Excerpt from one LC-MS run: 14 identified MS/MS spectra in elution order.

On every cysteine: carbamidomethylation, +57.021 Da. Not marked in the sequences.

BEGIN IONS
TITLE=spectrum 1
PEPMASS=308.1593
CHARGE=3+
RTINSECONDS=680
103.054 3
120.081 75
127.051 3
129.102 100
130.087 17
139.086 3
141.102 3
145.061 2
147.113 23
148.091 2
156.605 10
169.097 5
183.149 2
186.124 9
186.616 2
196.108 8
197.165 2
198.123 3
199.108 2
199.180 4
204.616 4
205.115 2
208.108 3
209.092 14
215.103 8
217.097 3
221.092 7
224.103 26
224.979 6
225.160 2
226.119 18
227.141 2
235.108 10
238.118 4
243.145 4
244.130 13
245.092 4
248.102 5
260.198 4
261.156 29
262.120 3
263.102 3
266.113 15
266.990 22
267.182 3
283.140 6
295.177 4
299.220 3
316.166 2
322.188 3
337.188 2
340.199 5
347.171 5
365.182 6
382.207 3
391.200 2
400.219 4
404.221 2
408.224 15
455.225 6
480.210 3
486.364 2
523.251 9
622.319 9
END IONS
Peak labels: 147.11 y_1, 261.16 y_2, 408.22 y_3, 204.62 y_3++, 523.25 y_4, 622.32 y_5, 404.22 y_7++, 400.22 b_4, 129.10 y_1-H2O, 130.09 y_1-NH3, 243.15 y_2-H2O, 244.13 y_2-NH3, 391.20 y_3-NH3, 283.14 b_3-H2O, 382.21 b_4-H2O, 145.06 a_2, 120.08 F immonium
Suggested sequence: DGKVDFNK (prob. 0.99)
Modifications: none
Error: +0.5 ppm
Observed mass: 921.456 Da

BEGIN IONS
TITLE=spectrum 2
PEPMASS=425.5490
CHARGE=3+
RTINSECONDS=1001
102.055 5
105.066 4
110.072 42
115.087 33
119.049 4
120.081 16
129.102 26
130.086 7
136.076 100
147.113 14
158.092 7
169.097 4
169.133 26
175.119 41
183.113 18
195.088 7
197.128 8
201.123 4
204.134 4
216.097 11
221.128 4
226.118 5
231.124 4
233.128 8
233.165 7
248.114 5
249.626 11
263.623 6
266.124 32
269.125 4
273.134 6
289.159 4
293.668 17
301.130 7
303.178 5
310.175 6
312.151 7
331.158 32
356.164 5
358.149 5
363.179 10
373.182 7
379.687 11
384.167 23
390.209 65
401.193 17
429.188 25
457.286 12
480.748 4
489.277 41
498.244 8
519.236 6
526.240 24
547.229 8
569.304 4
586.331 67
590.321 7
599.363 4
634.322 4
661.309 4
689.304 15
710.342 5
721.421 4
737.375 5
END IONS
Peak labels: 175.12 y_1, 303.18 y_2, 390.21 y_3, 489.28 y_4, 586.33 y_5, 293.67 y_5++, 266.12 b_3, 429.19 b_4, 526.24 b_5, 263.62 b_5++, 689.30 b_6, 158.09 y_1-NH3, 373.18 y_3-NH3, 569.30 y_5-NH3, 248.11 b_3-H2O, 401.19 a_4, 498.24 a_5, 661.31 a_6, 169.13 PV-CO internal, 195.09 GH internal, 197.13 PV internal, 216.10 SQ internal, 273.13 HY-CO internal, 301.13 HY internal, 358.15 GHY internal, 110.07 H immonium, 136.08 Y immonium
Suggested sequence: AGHYPYPVSQR (prob. 0.99)
Modifications: none
Error: +3.8 ppm
Observed mass: 1273.625 Da

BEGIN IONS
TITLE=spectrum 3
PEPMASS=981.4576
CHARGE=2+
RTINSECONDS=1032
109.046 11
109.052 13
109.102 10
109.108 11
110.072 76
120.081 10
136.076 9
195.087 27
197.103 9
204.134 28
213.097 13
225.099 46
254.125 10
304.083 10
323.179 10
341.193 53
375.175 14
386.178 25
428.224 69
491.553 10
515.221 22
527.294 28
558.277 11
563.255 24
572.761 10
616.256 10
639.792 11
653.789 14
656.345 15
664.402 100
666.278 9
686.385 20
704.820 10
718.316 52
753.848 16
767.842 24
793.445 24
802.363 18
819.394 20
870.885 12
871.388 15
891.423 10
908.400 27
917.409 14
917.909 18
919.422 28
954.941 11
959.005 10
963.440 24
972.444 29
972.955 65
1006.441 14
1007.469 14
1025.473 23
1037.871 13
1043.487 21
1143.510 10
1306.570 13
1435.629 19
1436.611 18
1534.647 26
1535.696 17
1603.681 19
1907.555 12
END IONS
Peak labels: 204.13 y_2, 341.19 y_3, 428.22 y_4, 527.29 y_5, 656.35 y_6, 819.39 y_7, 1043.49 y_9, 386.18 b_3, 515.22 b_4, 919.42 b_7, 1006.44 b_8, 1143.51 b_9, 1306.57 b_10, 653.79 b_10++, 1435.63 b_11, 718.32 b_11++, 767.84 b_12++, 908.40 b_15++, 323.18 y_3-H2O, 802.36 y_7-NH3, 1025.47 y_9-H2O, 254.13 b_2-NH3, 563.26 b_9-H2O++, 870.89 b_14-H2O++, 871.39 b_14-NH3++, 891.42 a_7, 972.44 parent-H2O++, 972.96 parent-NH3++, 195.09 HG internal, 197.10 SH-CO internal, 225.10 SH internal, 110.07 H immonium, 136.08 Y immonium
Suggested sequence: NRDEQYISHYEVSHGK (prob. 0.99)
Modifications: none
Error: -1.1 ppm
Observed mass: 1960.901 Da

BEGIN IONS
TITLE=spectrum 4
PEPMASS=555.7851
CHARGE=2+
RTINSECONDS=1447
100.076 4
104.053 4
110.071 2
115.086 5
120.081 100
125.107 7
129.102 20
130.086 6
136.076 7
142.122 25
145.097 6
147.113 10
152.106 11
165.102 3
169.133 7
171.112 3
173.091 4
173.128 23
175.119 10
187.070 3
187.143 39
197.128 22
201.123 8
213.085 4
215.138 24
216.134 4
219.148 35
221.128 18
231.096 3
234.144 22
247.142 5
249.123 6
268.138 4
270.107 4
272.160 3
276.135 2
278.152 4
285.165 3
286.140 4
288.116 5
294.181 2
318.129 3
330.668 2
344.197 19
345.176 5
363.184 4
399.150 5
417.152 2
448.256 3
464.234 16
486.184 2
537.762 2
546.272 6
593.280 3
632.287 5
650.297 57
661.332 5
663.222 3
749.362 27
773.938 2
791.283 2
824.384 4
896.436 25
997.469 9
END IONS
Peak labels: 147.11 y_1, 234.14 y_2, 363.18 y_3, 464.23 y_4, 593.28 y_5, 650.30 y_6, 749.36 y_7, 896.44 y_8, 997.47 y_9, 215.14 b_2, 129.10 y_1-H2O, 130.09 y_1-NH3, 216.13 y_2-H2O, 345.18 y_3-H2O, 632.29 y_6-H2O, 197.13 b_2-H2O, 344.20 b_3-H2O, 187.14 a_2, 187.07 GE internal, 213.09 ET-H2O internal, 219.15 FV-CO internal, 221.13 TF-CO internal, 231.10 ET internal, 247.14 FV internal, 249.12 TF internal, 270.11 GET-H2O internal, 286.14 VGE internal, 288.12 GET internal, 318.13 TES internal, 120.08 F immonium
Suggested sequence: LTFVGETESK (prob. 0.99)
Modifications: none
Error: -4.3 ppm
Observed mass: 1109.556 Da

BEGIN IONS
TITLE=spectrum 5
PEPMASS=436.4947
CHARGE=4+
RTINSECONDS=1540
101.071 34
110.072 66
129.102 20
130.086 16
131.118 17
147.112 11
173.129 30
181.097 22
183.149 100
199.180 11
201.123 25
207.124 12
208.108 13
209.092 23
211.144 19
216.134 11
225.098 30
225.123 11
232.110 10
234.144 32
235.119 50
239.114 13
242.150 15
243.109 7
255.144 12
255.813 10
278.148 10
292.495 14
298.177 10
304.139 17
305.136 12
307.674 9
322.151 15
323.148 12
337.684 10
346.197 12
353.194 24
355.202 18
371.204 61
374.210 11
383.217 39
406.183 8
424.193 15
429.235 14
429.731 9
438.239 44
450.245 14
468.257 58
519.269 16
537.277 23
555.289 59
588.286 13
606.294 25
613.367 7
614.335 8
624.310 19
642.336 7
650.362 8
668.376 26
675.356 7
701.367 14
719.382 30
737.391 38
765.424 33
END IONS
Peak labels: 147.11 y_1, 234.14 y_2, 371.20 y_3, 468.26 y_4, 555.29 y_5, 278.15 y_5++, 668.38 y_6, 765.42 y_7, 383.22 y_7++, 255.81 y_7+++, 323.15 b_3, 424.19 b_4, 537.28 b_5, 624.31 b_6, 737.39 b_7, 129.10 y_1-H2O, 130.09 y_1-NH3, 216.13 y_2-H2O, 353.19 y_3-H2O, 450.25 y_4-H2O, 650.36 y_6-H2O, 374.21 y_7-H2O++, 438.24 y_8-H2O++, 305.14 b_3-H2O, 406.18 b_4-H2O, 519.27 b_5-H2O, 606.29 b_6-H2O, 719.38 b_7-H2O, 173.13 LS-CO internal, 183.15 PI-CO internal, 201.12 LS internal, 207.12 PH-CO internal, 211.14 PI internal, 225.10 HS internal, 235.12 PH internal, 239.11 HT internal, 242.15 IQ internal, 298.18 PIS internal, 304.14 SPH-H2O internal, 322.15 SPH internal, 101.07 Q immonium, 110.07 H immonium
Suggested sequence: GQHTLSLIQPISPHSK (prob. 0.99)
Modifications: none
Error: +1.2 ppm
Observed mass: 1741.950 Da

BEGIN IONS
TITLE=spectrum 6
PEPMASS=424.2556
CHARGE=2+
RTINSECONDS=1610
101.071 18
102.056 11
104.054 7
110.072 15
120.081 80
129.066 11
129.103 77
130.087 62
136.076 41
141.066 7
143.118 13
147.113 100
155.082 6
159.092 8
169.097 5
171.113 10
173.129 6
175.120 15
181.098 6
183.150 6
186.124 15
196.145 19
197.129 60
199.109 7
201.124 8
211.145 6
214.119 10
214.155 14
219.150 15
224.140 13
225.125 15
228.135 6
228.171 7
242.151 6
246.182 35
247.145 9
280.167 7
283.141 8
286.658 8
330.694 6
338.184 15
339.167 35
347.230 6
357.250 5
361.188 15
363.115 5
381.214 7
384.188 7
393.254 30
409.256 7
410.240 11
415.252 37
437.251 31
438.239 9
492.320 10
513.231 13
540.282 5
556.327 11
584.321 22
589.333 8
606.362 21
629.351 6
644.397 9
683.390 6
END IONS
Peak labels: 147.11 y_1, 246.18 y_2, 393.25 y_3, 492.32 y_4, 606.36 y_5, 242.15 b_2, 129.10 y_1-H2O, 130.09 y_1-NH3, 228.17 y_2-H2O, 589.33 y_5-NH3, 224.14 b_2-H2O, 225.13 b_2-NH3, 338.18 b_3-H2O, 339.17 b_3-NH3, 437.25 b_4-H2O, 438.24 b_4-NH3, 584.32 b_5-H2O, 683.39 b_6-H2O, 101.07 a_1, 214.16 a_2, 415.25 parent-H2O++, 186.12 NV-CO internal, 214.12 NV internal, 219.15 VF-CO internal, 228.14 LN internal, 247.15 VF internal, 361.19 NVF internal, 120.08 F immonium
Suggested sequence: QLNVFVK (prob. 0.99)
Modifications: none
Error: +0.4 ppm
Observed mass: 846.497 Da

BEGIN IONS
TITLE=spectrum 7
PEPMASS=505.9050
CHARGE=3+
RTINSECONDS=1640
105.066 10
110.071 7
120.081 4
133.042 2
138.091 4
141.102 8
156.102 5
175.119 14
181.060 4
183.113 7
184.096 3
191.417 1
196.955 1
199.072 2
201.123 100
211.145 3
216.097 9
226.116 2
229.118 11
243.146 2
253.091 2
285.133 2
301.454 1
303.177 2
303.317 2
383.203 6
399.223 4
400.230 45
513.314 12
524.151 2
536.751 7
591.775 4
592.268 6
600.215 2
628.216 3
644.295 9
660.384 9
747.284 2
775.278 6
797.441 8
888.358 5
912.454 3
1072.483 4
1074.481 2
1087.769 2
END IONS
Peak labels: 175.12 y_1, 303.18 y_2, 400.23 y_3, 513.31 y_4, 660.38 y_5, 797.44 y_6, 399.22 y_6++, 536.75 y_8++, 644.30 y_10++, 229.12 b_2, 383.20 y_3-NH3, 591.78 y_9-H2O++, 592.27 y_9-NH3++, 201.12 a_2, 211.15 IP internal, 216.10 SQ internal, 226.12 PQ internal, 253.09 DH internal, 285.13 HF internal, 110.07 H immonium, 120.08 F immonium, 133.04 C(cam) immonium
Suggested sequence: DLSQCDHFIPQR (prob. 0.99)
Modifications: only the fixed ones
Error: -0.3 ppm
Observed mass: 1514.693 Da

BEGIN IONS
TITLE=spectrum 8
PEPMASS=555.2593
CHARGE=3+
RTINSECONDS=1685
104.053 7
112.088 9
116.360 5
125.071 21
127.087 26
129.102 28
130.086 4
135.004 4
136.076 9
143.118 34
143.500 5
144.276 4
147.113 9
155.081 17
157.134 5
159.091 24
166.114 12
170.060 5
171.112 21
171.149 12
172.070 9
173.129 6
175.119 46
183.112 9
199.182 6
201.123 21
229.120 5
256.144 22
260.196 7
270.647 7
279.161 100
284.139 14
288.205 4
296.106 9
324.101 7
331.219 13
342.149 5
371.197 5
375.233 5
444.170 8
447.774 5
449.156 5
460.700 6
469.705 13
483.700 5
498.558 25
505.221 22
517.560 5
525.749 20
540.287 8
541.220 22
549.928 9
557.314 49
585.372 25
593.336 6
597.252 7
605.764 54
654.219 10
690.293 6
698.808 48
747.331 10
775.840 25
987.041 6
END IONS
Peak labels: 175.12 y_1, 331.22 y_2, 166.11 y_2++, 557.31 y_4, 279.16 y_4++, 525.75 y_8++, 605.76 y_9++, 698.81 y_10++, 747.33 y_11++, 498.56 y_11+++, 775.84 y_12++, 517.56 y_12+++, 171.11 b_2, 540.29 y_4-NH3, 270.65 y_4-NH3++, 597.25 y_9-NH3++, 690.29 y_10-NH3++, 143.12 a_2, 127.09 GP-CO internal, 155.08 GP internal, 256.14 PW-CO internal, 284.14 PW internal, 296.11 CY-CO internal, 324.10 CY internal, 444.17 PWC internal, 112.09 R-NH3 immonium, 136.08 Y immonium, 159.09 W immonium
Suggested sequence: IGPWCYTNDPERR (prob. 0.99)
Modifications: only the fixed ones
Error: -0.7 ppm
Observed mass: 1662.756 Da

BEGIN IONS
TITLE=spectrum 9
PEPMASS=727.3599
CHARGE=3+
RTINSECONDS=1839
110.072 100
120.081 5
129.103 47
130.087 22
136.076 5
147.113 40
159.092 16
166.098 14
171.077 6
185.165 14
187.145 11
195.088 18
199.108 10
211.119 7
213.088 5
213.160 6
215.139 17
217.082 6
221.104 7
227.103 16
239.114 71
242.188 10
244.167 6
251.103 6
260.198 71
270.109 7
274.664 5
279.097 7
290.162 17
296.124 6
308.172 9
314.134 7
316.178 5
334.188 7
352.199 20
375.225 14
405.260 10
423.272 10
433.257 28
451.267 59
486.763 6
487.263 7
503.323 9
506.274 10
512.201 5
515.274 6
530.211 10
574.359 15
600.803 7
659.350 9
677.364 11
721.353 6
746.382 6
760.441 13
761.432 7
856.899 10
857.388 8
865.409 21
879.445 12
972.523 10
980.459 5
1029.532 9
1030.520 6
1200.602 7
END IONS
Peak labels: 147.11 y_1, 260.20 y_2, 375.23 y_3, 503.32 y_4, 574.36 y_5, 760.44 y_6, 972.52 y_8, 486.76 y_8++, 1029.53 y_9, 515.27 y_9++, 1200.60 y_11, 600.80 y_11++, 865.41 y_16++, 239.11 b_2, 352.20 b_3, 451.27 b_4, 274.66 b_5++, 677.36 b_6, 129.10 y_1-H2O, 130.09 y_1-NH3, 242.19 y_2-H2O, 856.90 y_16-NH3++, 221.10 b_2-H2O, 334.19 b_3-H2O, 433.26 b_4-H2O, 659.35 b_6-H2O, 746.38 b_7-H2O, 211.12 a_2, 423.27 a_4, 721.35 parent-H2O+++, 185.17 IV-CO internal, 187.15 TI-CO internal, 199.11 PE-CO internal, 213.09 PD internal, 213.16 IV internal, 215.14 TI internal, 217.08 ES internal, 227.10 PE internal, 270.11 GPD internal, 296.12 PES-H2O internal, 314.13 PES internal, 530.21 PESTD internal, 110.07 H immonium, 159.09 W immonium, 487.26 y_8++ isotope
Suggested sequence: HTIVPESTDGNGPDWAKDLK (prob. 0.99)
Modifications: none
Error: +1.5 ppm
Observed mass: 2179.058 Da

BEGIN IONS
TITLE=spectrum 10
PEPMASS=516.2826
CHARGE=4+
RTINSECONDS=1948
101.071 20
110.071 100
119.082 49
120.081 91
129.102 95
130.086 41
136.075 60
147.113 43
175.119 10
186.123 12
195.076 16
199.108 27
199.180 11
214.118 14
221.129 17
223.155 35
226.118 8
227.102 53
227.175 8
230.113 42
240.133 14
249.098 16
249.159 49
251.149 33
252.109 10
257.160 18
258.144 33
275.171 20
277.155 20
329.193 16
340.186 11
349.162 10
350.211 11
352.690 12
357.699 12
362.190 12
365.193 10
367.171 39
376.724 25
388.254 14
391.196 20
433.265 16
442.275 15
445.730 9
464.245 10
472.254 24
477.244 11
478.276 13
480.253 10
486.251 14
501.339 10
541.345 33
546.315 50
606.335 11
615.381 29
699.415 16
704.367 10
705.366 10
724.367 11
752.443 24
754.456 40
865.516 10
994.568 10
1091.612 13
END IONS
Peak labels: 147.11 y_1, 275.17 y_2, 388.25 y_3, 501.34 y_4, 615.38 y_5, 752.44 y_6, 376.72 y_6++, 865.52 y_7, 433.27 y_7++, 994.57 y_8, 1091.61 y_9, 546.32 y_9++, 230.11 b_2, 367.17 b_3, 480.25 b_4, 362.19 b_6++, 486.25 b_8++, 724.37 b_12++, 129.10 y_1-H2O, 130.09 y_1-NH3, 257.16 y_2-H2O, 258.14 y_2-NH3, 349.16 b_3-H2O, 705.37 b_6-H2O, 477.24 b_8-H2O++, 199.11 PE-CO internal, 199.18 LL-CO internal, 223.16 HI-CO internal, 227.10 PE internal, 227.18 LL internal, 251.15 HI internal, 252.11 HN internal, 340.19 PEI internal, 365.19 IHN internal, 478.28 IHNL internal, 704.37 PEIHNL internal, 101.07 Q immonium, 110.07 H immonium, 120.08 F immonium
Suggested sequence: TQHIKDTFPEIHNLLQK (prob. 0.99)
Modifications: none
Error: +0.3 ppm
Observed mass: 2061.101 Da

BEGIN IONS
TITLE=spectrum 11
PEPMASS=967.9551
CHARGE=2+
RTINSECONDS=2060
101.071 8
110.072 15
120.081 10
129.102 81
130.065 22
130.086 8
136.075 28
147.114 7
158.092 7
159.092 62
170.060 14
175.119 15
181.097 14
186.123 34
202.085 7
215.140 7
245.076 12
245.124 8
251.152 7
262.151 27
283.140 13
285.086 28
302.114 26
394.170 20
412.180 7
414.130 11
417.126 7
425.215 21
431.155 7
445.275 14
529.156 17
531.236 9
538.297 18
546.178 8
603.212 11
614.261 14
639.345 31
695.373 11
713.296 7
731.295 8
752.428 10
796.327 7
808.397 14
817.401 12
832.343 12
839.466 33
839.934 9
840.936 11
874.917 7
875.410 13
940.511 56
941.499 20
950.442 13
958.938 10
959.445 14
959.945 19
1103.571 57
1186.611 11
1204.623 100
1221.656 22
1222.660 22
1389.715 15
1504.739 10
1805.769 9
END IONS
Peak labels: 175.12 y_1, 262.15 y_2, 425.22 y_3, 538.30 y_4, 639.35 y_5, 752.43 y_6, 839.47 y_7, 940.51 y_8, 1103.57 y_9, 1204.62 y_10, 1389.72 y_12, 695.37 y_12++, 1504.74 y_13, 817.40 y_14++, 874.92 y_15++, 302.11 b_2, 431.16 b_3, 546.18 b_4, 603.21 b_5, 731.30 b_6, 832.34 b_7, 158.09 y_1-NH3, 245.12 y_2-NH3, 1186.61 y_10-H2O, 808.40 y_14-H2O++, 713.30 b_6-H2O, 958.94 parent-H2O++, 959.45 parent-NH3++, 186.12 GK internal, 215.14 LT internal, 245.08 DE internal, 417.13 DEDG internal, 136.08 Y immonium, 159.09 W immonium, 959.95 parent-NH3++ isotope
Suggested sequence: WDEDGKTYTSLTLYSR (prob. 0.99)
Modifications: none
Error: -5.2 ppm
Observed mass: 1933.896 Da

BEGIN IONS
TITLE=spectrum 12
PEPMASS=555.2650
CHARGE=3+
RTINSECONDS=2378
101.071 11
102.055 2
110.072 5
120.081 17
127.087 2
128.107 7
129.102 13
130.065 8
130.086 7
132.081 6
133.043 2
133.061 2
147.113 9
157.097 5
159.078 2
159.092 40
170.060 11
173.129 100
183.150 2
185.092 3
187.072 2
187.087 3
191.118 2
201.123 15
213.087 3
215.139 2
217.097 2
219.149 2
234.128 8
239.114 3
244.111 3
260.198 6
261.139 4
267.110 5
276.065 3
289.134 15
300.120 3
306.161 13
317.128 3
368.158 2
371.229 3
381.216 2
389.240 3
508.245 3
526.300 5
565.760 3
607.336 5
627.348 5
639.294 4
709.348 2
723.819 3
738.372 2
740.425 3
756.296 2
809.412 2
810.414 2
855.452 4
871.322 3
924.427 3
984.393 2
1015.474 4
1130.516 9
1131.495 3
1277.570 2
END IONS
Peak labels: 147.11 y_1, 260.20 y_2, 389.24 y_3, 526.30 y_4, 627.35 y_5, 740.43 y_6, 855.45 y_7, 1015.47 y_8, 508.25 y_8++, 1130.52 y_9, 565.76 y_9++, 1277.57 y_10, 639.29 y_10++, 201.12 b_2, 129.10 y_1-H2O, 130.09 y_1-NH3, 371.23 y_3-H2O, 723.82 y_11-NH3++, 173.13 a_2, 215.14 LT internal, 239.11 TH internal, 267.11 HE internal, 276.07 DC internal, 368.16 THE internal, 102.06 E immonium, 110.07 H immonium, 120.08 F immonium, 133.04 C(cam) immonium, 159.09 W immonium
Suggested sequence: TVWFDCDLTHEIK (prob. 0.99)
Modifications: only the fixed ones
Error: +1.2 ppm
Observed mass: 1662.773 Da

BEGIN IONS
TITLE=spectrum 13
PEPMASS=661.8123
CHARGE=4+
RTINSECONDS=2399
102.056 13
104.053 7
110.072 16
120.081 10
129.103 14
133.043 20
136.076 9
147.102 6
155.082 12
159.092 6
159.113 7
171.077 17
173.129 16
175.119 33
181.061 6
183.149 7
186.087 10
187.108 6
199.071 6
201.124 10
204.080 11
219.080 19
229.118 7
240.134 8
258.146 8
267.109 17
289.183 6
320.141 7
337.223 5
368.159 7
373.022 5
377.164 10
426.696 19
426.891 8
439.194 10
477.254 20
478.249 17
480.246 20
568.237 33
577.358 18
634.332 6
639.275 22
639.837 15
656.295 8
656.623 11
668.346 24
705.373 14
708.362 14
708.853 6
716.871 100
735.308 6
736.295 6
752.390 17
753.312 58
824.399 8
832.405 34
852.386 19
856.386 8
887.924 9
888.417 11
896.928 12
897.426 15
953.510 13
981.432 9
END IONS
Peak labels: 175.12 y_1, 577.36 y_4, 289.18 y_4++, 477.25 y_7++, 639.84 y_10++, 426.89 y_10+++, 668.35 y_11++, 716.87 y_12++, 478.25 y_12+++, 752.39 y_13++, 832.41 y_14++, 896.93 y_15++, 267.11 b_2, 368.16 b_3, 439.19 b_4, 568.24 b_5, 639.28 b_6, 320.14 b_6++, 753.31 b_7, 377.16 b_7++, 852.39 b_8, 426.70 b_8++, 981.43 b_9, 708.36 y_12-NH3++, 887.92 y_15-H2O++, 888.42 y_15-NH3++, 735.31 b_7-H2O, 736.30 b_7-NH3, 155.08 PG internal, 186.09 AN internal, 201.12 VE-CO internal, 229.12 VE internal, 480.25 PGPLD internal, 102.06 E immonium, 110.07 H immonium, 120.08 F immonium, 133.04 C(cam) immonium, 897.43 y_15++ isotope
Suggested sequence: HETAEANVECAPGPLDNFDVFRR (prob. 0.99)
Modifications: only the fixed ones
Error: +2.5 ppm
Observed mass: 2643.220 Da

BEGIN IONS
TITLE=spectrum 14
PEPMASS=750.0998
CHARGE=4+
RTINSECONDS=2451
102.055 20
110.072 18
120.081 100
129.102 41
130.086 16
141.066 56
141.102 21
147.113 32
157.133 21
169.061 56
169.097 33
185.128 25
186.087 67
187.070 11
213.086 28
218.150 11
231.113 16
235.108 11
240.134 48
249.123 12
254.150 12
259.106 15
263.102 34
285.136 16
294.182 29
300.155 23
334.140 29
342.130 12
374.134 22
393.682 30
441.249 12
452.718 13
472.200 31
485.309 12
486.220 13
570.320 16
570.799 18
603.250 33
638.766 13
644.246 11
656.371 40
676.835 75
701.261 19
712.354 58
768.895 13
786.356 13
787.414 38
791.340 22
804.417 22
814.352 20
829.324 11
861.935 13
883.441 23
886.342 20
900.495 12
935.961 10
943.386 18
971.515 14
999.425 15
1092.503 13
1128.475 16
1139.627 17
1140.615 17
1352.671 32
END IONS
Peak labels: 147.11 y_1, 294.18 y_2, 441.25 y_3, 883.44 y_7, 570.80 y_9++, 1352.67 y_11, 676.84 y_11++, 712.35 y_12++, 768.90 y_13++, 804.42 y_14++, 861.94 y_15++, 186.09 b_2, 829.32 b_7, 886.34 b_8, 999.43 b_9, 1128.48 b_10, 129.10 y_1-H2O, 130.09 y_1-NH3, 169.06 b_2-NH3, 814.35 b_15-H2O++, 141.10 AP-CO internal, 157.13 AI-CO internal, 169.10 AP internal, 185.13 AI internal, 187.07 DA internal, 213.09 PD internal, 231.11 TF-H2O internal, 235.11 FD-CO internal, 249.12 TF internal, 263.10 FD internal, 300.16 GIE internal, 334.14 FDA internal, 342.13 PDE internal, 644.25 PDRCD internal, 102.06 E immonium, 110.07 H immonium, 120.08 F immonium
Suggested sequence: ANPDRCDGIEFDAIAPDEKGHTFFFK (prob. 0.99)
Modifications: only the fixed ones
Error: -2.1 ppm
Observed mass: 2996.370 Da

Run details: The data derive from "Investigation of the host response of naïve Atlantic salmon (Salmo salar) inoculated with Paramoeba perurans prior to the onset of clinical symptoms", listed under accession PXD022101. Biological source: Salmo salar. Naive Atlantic salmon were challenged with the amoeba Paramoeba perurans, the cause of amoebic gill disease, and gill and serum were sampled from unchallenged controls and at 2, 3, 4, 7, 9, 11 and 14 days post-inoculation (four fish per timepoint). Label-free proteomics compared each timepoint with naive controls to characterise the early host immune response. This deposit holds serum runs only. Experimental condition: material: blood serum. Protease used: trypsin. Mass spectrometer: Q Exactive. Fragmentation method: HCD.